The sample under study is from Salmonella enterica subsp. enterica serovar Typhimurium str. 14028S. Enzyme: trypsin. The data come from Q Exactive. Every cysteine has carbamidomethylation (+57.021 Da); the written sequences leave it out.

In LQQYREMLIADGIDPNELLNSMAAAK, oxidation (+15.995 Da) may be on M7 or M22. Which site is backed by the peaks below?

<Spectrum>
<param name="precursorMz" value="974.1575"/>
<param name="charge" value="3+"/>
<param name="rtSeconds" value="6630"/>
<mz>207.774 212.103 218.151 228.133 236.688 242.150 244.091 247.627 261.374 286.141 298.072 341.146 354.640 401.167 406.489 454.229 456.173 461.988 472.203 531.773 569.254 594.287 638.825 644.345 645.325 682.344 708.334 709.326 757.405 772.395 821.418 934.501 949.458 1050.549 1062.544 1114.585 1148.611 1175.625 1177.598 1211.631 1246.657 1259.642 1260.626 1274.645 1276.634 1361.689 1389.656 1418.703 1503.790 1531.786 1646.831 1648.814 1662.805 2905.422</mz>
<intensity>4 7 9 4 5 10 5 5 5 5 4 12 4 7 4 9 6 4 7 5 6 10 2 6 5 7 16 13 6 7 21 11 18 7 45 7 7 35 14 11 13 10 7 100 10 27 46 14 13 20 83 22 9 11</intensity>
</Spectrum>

The modification must be on M22, not on M7, to fit y12 at 1274.645, y13 at 1389.656 and b14 at 1646.831. The site turns out to be M22: LQQYREMLIADGIDPNELLNSM(ox)AAAK.

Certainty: 99%
Assigned peaks: 1274.65 y12, 1646.83 b14, 1389.66 y13, 1062.54 b8, 1175.63 b9, 1361.69 b11, 821.42 y8, 1531.79 b13, 949.46 b7, 708.33 y7, 1177.60 y11, 1418.70 b12, 1246.66 b10, 1503.79 a13, 341.15 int. PNE, 934.50 y9, 594.29 y6, 242.15 b2, 218.15 y2, 454.23 int. PNEL, 401.17 int. DGID, 212.10 int. PN, 757.41 b13-H2O++, 456.17 int. DPNE, 286.14 int. DGI, 244.09 int. NE, 531.77 b8++, 228.13 int. LN